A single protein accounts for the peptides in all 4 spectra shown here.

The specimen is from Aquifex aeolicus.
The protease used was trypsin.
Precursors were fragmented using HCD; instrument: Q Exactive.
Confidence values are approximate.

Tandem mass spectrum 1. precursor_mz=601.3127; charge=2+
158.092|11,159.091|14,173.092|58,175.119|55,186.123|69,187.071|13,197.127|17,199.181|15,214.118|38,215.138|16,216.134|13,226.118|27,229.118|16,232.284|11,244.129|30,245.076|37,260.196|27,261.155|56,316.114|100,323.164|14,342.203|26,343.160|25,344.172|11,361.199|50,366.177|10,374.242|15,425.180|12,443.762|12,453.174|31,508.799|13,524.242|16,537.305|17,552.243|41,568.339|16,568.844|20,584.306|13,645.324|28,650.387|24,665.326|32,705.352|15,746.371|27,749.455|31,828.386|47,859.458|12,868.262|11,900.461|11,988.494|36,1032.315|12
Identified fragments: b3 (316.11), y2 (261.16), b7 (828.39), b5 (552.24), b6 (665.33), b4 (453.17), y6 (749.46), y2-NH3 (244.13), y5 (650.39), y4 (537.31), y3 (374.24), b2 (187.07), a4 (425.18), y7++ (443.76), int. EHV (366.18)
Sequence: GEEHVIYINK (prob. 0.99)

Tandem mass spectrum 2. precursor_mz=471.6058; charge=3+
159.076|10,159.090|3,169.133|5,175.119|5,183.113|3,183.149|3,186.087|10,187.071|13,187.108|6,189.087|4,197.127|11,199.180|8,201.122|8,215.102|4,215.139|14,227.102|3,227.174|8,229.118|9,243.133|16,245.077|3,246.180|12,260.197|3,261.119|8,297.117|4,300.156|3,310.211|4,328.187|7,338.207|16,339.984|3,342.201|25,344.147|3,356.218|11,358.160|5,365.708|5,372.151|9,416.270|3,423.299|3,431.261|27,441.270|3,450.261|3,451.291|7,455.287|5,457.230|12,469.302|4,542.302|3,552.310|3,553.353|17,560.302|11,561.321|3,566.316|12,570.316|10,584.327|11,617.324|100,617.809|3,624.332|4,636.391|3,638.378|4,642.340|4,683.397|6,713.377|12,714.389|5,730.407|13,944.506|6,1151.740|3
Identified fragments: y6 (617.32), y4 (431.26), int. LLD (342.20), b2 (243.13), b3-H2O (338.21), a2 (215.14), int. GE (187.07), y7 (730.41), b5-H2O (566.32), y7-NH3 (713.38), y2 (246.18), b3 (356.22), y5 (560.30), b5 (584.33), int. GE-CO (159.08), int. GQ (186.09), int. GEGQ (372.15), int. LD (229.12), int. LL (227.17), int. LL-CO (199.18), int. LD-CO (201.12), int. LDV (328.19), b4-H2O (451.29), y9 (944.51), int. DV-CO (187.11), b6 (683.40), int. LLLD (455.29), y7++ (365.71), int. DV (215.10), b4 (469.30), int. LGE (300.16), int. LLDV (441.27)
Sequence: ELLLDVLGEGQVK (prob. 0.99)

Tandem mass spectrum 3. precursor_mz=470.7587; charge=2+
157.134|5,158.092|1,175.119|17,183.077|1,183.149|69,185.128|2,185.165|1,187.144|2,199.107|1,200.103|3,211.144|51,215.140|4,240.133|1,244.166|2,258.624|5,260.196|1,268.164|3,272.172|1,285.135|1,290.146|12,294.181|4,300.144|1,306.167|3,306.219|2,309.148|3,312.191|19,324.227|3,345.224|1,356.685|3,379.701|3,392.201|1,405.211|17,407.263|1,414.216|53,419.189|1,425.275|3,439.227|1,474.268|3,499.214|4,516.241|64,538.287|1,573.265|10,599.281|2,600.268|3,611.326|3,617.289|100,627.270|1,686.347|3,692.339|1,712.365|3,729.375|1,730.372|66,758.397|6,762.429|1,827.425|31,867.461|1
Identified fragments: y5 (617.29), a2 (183.15), y6 (730.37), y4 (516.24), y7++ (414.22), b2 (211.14), y7 (827.43), int. PIT (312.19), y7-H2O++ (405.21), y1 (175.12), y2 (290.15), y4++ (258.62), y4-NH3 (499.21), int. IT (215.14), int. PIT-H2O (294.18), y5++ (309.15), b4 (425.28), y6-H2O (712.37), b3 (324.23), y6-H2O++ (356.69), y5-NH3 (600.27), b3-H2O (306.22), int. IT-CO (187.14), y5-H2O (599.28), int. TP (199.11), y3 (419.19), b4-H2O (407.26), int. PITPE (538.29), y1-NH3 (158.09), y5-H2O++ (300.14)
Sequence: LPITPEDR (prob. 0.99)

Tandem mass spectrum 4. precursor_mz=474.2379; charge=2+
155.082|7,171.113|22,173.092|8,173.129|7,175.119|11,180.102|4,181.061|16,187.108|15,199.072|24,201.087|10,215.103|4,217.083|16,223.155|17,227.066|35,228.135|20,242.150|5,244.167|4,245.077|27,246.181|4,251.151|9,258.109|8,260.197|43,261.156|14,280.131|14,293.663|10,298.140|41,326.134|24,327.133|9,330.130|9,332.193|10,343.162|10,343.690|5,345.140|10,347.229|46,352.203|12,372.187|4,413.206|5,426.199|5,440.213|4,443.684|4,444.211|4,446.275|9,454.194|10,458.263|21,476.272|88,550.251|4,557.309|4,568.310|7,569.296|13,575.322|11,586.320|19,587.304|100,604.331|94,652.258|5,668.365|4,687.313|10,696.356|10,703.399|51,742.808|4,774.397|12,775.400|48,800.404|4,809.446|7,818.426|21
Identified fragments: y5-NH3 (587.30), y5 (604.33), y4 (476.27), y6 (703.40), y3 (347.23), y2 (260.20), b2-H2O (227.07), b2 (245.08), b3-H2O (326.13), y7 (818.43), y4-H2O (458.26), int. VQ (228.14), y5-H2O (586.32), a2 (217.08), int. DV-CO (187.11), y6++ (352.20), int. QES (345.14), int. DVQ (343.16), b4-H2O (454.19), y5-H2O++ (293.66), int. QES-H2O (327.13), int. QE (258.11), y6-NH3++ (343.69), int. DV (215.10), int. VQES (444.21)
Sequence: EDVQESIK (prob. 0.99)

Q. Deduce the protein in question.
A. HupH hydrogenase expression protein C-terminal domain-containing protein (aq_669, O66900).

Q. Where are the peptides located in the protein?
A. GEEHVIYINK (23-32), LPITPEDR (33-40), ELLLDVLGEGQVK (41-53), EDVQESIK (104-111).

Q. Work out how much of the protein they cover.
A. Of the 131 residues in the protein, the peptides cover 39, or 30%.